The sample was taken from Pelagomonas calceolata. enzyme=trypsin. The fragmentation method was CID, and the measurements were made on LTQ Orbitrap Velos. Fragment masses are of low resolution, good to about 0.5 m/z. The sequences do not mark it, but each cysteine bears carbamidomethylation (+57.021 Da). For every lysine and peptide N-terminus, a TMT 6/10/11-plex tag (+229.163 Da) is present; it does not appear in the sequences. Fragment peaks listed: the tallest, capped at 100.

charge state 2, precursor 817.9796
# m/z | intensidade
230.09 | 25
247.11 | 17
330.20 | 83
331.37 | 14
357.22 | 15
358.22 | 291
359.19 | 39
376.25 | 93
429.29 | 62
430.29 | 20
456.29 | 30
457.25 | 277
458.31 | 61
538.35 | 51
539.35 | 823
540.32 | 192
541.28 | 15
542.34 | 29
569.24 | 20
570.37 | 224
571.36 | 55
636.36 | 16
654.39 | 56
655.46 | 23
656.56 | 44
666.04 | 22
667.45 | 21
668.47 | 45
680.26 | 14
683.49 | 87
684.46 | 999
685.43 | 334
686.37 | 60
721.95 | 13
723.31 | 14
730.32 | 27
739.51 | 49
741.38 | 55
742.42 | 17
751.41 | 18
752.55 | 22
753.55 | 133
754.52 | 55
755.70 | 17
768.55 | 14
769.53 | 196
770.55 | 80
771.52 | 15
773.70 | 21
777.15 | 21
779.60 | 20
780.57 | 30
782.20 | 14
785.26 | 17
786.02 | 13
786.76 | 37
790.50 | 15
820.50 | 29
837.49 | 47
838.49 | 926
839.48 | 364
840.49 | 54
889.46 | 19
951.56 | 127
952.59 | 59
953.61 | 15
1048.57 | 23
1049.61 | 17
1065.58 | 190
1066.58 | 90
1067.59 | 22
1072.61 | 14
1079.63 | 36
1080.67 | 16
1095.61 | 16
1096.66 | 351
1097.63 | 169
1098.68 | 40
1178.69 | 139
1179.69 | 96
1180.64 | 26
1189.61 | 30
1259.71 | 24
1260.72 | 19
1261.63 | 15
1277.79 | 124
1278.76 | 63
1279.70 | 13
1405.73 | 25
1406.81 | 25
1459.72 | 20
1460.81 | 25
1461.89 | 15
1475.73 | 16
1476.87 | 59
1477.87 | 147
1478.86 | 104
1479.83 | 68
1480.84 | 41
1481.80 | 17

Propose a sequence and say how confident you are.
QVLNIPSDYK, probability 99%

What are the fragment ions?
[(684.46, "b4"), (838.49, "y5"), (539.35, "y2"), (839.48, "y5 iso1"), (1096.66, "b8"), (685.43, "b4 iso1"), (358.22, "b1"), (457.25, "b2"), (570.37, "b3"), (769.53, "a5"), (540.32, "y2 iso1"), (1065.58, "y7"), (1097.63, "b8 iso1"), (1178.69, "y8"), (951.56, "y6"), (1277.79, "y9"), (1179.69, "y8 iso1"), (376.25, "y1"), (1066.58, "y7 iso1"), (330.20, "a1"), (1278.76, "y9 iso1"), (429.29, "a2"), (458.31, "b2 iso1"), (952.59, "y6 iso1"), (654.39, "y3"), (571.36, "b3 iso1"), (741.38, "y4"), (656.56, "a4"), (1079.63, "b8-NH3"), (780.57, "b5-NH3"), (542.34, "a3"), (820.50, "y5-H2O"), (655.46, "y3 iso1"), (1048.57, "y7-NH3"), (667.45, "b4-NH3"), (779.60, "b5-H2O"), (1049.61, "y7-NH3 iso1"), (742.42, "y4 iso1"), (1080.67, "b8-NH3 iso1")]

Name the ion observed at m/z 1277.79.
m/z 1277.79 is due to y9, that is, the last 9 residues (VLNIPSDYK), charge 1+.

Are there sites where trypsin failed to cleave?
The peptide contains none.